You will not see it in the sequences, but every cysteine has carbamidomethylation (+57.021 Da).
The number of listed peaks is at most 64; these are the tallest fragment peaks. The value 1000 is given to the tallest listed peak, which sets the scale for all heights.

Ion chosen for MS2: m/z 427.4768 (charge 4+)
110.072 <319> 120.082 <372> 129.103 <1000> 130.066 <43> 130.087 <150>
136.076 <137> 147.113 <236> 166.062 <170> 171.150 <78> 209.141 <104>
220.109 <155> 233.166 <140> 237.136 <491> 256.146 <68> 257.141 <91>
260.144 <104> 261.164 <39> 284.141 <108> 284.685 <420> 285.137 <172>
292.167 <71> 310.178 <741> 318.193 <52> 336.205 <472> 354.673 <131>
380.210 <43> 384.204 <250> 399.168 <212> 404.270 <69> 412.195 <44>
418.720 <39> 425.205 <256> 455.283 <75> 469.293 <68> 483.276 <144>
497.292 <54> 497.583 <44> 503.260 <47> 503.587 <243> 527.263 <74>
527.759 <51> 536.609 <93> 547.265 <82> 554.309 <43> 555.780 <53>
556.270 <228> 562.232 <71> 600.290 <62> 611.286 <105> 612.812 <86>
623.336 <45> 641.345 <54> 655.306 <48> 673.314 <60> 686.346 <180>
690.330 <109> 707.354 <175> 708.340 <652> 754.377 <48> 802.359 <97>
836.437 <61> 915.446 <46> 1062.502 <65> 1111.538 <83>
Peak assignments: y(1) +K at 147.11, y(2) +Y at 310.18, y(3) +N[Deamidated] at 425.21, y(4) +W at 611.29, y(5) +P at 708.34, y(5)^2+ at 354.67, y(6) +K at 836.44, y(6)^2+ at 418.72, y(8)^2+ +SM at 527.76, y(9) +G at 1111.54, y(9)^2+ at 556.27, y(10)^2+ +L at 612.81, y(11)^2+ +F at 686.35, y(12)^3+ +H at 503.59, y(13)^3+ +V at 536.61, b(3) +VVH at 336.21, b(4) +F at 483.28, y(1)-H2O at 129.10, y(1)-NH3 at 130.09, y(2)-H2O at 292.17, y(9)-H2O^2+ at 547.27, b(3)-H2O at 318.19, a(2) at 171.15, a(4) at 455.28, int VH-CO at 209.14, int FL-CO at 233.17, int VH at 237.14, int PW-CO at 256.15, int HF-CO at 257.14, int MK at 260.14, int FL at 261.16, int PW at 284.14, int HF at 285.14, int VHF at 384.20, int PWN[Deamidated] at 399.17, int VHFL at 497.29, int KPWN[Deamidated] at 527.26, int PWN[Deamidated]Y at 562.23, immonium H at 110.07, immonium F at 120.08, immonium Y at 136.08
Candidate: VVHFLGSMKPWN[Deamidated]YK
Estimated probability: 0.99
Runners-up: -
Mods: deamidation on N12
Monoisotopic mass: 1705.8650 Da
Mass error: +7.6 ppm
Explained intensity: 80%
Taxon: Homo sapiens

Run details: The sample was sourced from Homo sapiens. The protein sample was treated with trypsin for digestion. Fragmentation was done with HCD.